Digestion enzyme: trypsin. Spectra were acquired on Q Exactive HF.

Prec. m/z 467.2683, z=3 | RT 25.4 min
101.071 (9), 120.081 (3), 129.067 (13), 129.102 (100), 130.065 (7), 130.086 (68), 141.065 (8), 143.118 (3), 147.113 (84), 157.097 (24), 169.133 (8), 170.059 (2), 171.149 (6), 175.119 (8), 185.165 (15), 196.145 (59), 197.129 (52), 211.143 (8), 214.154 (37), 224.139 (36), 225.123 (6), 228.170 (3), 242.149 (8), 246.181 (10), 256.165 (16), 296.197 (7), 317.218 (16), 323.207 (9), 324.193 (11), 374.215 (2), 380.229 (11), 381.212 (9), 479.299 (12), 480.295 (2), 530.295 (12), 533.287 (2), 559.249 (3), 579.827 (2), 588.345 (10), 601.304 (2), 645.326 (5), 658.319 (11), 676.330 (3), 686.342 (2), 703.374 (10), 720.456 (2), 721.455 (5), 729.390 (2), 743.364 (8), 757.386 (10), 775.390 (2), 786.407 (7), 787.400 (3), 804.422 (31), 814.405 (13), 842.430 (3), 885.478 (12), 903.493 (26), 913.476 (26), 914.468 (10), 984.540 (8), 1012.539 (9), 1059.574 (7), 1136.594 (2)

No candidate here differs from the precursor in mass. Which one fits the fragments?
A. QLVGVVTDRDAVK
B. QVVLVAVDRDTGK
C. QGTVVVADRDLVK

The answer is A. The matched b and y ions number 11 for A, 1 for B and 2 for C.

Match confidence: 99%
Peak assignments: 147.113 (y1), 246.181 (y2), 317.218 (y3), 588.345 (y5), 703.374 (y6), 804.422 (y7), 903.493 (y8), 1059.574 (y10), 530.295 (y10^2), 579.827 (y11^2), 242.149 (b2), 129.102 (y1-H2O), 130.086 (y1-NH3), 228.170 (y2-H2O), 686.342 (y6-NH3), 786.407 (y7-H2O), 787.400 (y7-NH3), 885.478 (y8-H2O), 984.540 (y9-H2O), 224.139 (b2-H2O), 225.123 (b2-NH3), 323.207 (b3-H2O), 324.193 (b3-NH3), 380.229 (b4-H2O), 381.212 (b4-NH3), 479.299 (b5-H2O), 533.287 (b10-H2O^2), 1136.594 (b11-H2O), 101.071 (a1), 214.154 (a2), 157.097 (internal-VG), 256.165 (internal-VGV)